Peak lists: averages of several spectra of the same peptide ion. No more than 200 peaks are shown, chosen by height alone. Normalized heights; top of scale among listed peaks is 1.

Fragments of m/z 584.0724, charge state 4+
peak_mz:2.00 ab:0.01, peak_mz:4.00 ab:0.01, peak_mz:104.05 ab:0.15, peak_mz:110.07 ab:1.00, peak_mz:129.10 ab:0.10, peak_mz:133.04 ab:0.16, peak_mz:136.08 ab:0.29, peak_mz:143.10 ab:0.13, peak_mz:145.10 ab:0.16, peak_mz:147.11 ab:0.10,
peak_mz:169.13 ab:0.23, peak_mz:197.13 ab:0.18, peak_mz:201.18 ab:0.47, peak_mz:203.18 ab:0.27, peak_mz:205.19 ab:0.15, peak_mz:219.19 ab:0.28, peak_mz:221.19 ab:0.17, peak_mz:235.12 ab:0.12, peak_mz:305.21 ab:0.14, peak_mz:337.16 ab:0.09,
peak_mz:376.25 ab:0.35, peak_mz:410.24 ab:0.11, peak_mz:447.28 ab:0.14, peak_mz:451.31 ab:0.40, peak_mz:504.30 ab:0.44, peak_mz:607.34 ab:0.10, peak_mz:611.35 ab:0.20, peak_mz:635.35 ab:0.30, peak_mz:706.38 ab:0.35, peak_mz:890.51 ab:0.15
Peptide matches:
* (+304.21)-AAGMALAQHPVVNASC(+57.02)K(+304.21): very strong
Modified residues: an iTRAQ 8-plex tag on the N-terminus, carbamidomethylation on C16 and an iTRAQ 8-plex tag on K17
Explained intensity: 67%
Bond coverage: 8 of 16
Residues the ladder does not order: L6-A7, Q8-S15
Peak labels:
  104.05 Imm-M
  110.07 Imm-H
  133.04 Imm-C(cam)
  169.13 internal PV-28
  197.13 internal PV
  235.12 internal HP
  305.21 tag ion
  337.16 internal AQH
  376.25 b1
  410.24 internal PVVN
  447.28 b2
  451.31 y1
  504.30 b3
  611.35 y2
  635.35 b4
  706.38 b5
  890.51 b7

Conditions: The sample analysed here came from Arabidopsis thaliana. MS/MS fragmentation: HCD.